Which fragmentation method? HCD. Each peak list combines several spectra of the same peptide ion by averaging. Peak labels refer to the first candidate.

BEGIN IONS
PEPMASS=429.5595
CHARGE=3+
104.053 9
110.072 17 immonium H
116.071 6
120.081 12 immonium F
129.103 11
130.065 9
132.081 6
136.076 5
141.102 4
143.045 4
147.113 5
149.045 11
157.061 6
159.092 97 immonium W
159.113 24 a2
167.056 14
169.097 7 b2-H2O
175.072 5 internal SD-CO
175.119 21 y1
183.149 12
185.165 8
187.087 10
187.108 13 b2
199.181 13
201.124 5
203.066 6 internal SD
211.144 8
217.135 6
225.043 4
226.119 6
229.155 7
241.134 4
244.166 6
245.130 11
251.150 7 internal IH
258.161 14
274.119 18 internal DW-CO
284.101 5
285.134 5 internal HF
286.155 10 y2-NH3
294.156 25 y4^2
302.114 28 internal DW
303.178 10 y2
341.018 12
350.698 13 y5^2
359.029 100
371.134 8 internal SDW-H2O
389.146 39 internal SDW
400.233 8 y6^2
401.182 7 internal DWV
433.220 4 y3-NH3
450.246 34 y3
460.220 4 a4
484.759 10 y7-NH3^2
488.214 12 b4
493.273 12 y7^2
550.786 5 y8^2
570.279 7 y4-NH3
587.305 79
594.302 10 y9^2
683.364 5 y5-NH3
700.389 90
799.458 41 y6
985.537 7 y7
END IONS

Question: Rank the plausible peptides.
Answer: VSDWVIHFQR (firm)

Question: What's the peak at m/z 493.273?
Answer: It is y7^2 at m/z 493.273: the last 7 residues (WVIHFQR), charge 2+.